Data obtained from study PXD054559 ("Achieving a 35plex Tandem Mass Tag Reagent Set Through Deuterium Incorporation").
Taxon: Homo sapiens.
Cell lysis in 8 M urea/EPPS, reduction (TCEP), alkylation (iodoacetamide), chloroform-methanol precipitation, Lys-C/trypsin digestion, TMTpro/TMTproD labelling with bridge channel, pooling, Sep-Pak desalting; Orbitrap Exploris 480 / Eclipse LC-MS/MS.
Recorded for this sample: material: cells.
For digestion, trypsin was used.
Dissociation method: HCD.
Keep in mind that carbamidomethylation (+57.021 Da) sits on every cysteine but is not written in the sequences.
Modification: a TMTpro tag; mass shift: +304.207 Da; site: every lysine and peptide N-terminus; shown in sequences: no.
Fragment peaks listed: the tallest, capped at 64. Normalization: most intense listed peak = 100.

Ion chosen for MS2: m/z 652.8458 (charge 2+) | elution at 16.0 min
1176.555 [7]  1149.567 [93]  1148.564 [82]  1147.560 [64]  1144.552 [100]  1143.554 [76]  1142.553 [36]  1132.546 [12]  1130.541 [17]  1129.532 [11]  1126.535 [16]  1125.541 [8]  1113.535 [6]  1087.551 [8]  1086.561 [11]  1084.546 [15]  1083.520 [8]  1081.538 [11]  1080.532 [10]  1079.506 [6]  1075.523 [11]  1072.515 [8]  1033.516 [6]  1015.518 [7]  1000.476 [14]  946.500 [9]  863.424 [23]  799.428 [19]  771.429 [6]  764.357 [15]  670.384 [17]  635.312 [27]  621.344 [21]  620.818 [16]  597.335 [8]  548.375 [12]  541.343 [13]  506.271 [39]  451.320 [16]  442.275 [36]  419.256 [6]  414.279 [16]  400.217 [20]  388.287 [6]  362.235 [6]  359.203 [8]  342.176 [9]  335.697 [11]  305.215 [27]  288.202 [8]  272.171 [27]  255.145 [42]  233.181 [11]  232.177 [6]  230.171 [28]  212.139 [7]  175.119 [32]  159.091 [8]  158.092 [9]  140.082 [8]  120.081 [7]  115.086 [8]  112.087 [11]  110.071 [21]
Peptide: HVEEFSPR - strong, 90%
Mods: only the fixed ones
Theoretical neutral mass: 1303.6845 Da
Matched intensity: 35%
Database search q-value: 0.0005
Taxon: Homo sapiens
Ion assignments:
110.07: imm H
112.09: imm R-NH3
120.08: imm F
158.09: y1-NH3
175.12: y1
255.15: y2-NH3
272.17: y2
305.22: tag ion
342.18: y3-NH3
359.20: y3
400.22: b4²⁺
414.28: a1
442.28: b1
506.27: y4
541.34: b2
635.31: y5
670.38: b3
764.36: y6
771.43: a4
799.43: b4
863.42: y7
946.50: b5
1015.52: b6-H2O
1033.52: b6